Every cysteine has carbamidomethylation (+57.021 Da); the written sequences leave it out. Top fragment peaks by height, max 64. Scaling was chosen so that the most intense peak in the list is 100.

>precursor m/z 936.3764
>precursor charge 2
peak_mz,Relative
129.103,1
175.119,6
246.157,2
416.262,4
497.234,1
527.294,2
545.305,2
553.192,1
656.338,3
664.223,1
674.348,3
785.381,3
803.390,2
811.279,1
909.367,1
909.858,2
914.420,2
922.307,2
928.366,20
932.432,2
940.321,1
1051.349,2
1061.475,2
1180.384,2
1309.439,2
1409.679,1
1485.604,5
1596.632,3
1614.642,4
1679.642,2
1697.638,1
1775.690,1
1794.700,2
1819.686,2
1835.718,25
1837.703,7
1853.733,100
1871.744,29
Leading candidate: QEEKEEEEEEEAVAR, carrying a calcium ion in place of two protons (+37.947 Da) at an undetermined site
Conf.: 0.90
Protein: Chromogranin-A (Chga, P26339)
Taxon: Mus musculus
Measured neutral mass: 1870.738 Da
Ion assignments:
* 175.119 = y(1)
* 246.157 = y(2)
* 416.262 = y(4)
* 545.305 = y(5)
* 674.348 = y(6)
* 803.390 = y(7)
* 932.432 = y(8)
* 1061.475 = y(9)
* 1485.604 = y(12)
* 1614.642 = y(13)
* 811.279 = b(6)
* 940.321 = b(7)
* 664.223 = b(10)^2+
* 1697.638 = b(14)
* 527.294 = y(5)-18
* 656.338 = y(6)-18
* 785.381 = y(7)-18
* 914.420 = y(8)-18
* 1596.632 = y(13)-18
* 497.234 = b(4)-18
* 922.307 = b(7)-18
* 1051.349 = b(8)-18
* 1309.439 = b(10)-18
* 1871.744 = p

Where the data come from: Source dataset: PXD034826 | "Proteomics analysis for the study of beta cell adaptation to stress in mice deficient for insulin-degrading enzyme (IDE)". Derived from Mus musculus. Conditions of this sample: strain: NOD; material: pancreatic islets. Enzyme: trypsin. Spectrometer: timsTOF. Processing: isotope clusters collapsed and converted to charge 1; other peaks left as measured.